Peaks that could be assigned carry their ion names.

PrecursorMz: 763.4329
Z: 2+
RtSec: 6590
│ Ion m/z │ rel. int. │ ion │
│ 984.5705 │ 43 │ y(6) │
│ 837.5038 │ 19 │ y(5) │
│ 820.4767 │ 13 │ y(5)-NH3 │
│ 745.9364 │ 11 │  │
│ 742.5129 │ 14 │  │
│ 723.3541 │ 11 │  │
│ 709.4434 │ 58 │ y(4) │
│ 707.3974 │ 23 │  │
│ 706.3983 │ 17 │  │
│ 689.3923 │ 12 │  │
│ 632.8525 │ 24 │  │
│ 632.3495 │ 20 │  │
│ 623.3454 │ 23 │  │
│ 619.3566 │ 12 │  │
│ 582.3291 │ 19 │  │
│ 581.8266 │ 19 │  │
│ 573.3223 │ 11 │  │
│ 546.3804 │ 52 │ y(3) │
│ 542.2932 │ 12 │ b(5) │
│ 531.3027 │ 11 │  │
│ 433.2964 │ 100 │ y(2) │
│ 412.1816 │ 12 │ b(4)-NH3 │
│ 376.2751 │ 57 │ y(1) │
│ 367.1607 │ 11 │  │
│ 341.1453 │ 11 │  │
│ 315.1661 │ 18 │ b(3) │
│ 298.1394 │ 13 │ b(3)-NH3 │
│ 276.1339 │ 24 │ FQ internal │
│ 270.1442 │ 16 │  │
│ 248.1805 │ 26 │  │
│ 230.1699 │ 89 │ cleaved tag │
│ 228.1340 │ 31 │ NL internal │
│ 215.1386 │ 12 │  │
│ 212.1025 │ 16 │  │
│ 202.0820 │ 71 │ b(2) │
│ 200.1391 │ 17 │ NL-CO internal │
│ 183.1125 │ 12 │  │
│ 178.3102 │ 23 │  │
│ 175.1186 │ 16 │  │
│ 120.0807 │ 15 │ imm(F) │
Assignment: SNLNIFQYIGK[TMT6plex]
Est. probability: 99%
Molecular formula: C68[13C]4H113N16[15N]O19 | Matched intensity: 64%

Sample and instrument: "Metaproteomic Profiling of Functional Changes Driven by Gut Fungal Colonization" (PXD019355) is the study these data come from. The sample analysed here came from Mus musculus. The sample: material: jejunal tissue. The digest was prepared with trypsin. The instrument in this experiment was Orbitrap Fusion Lumos; ions were fragmented by HCD.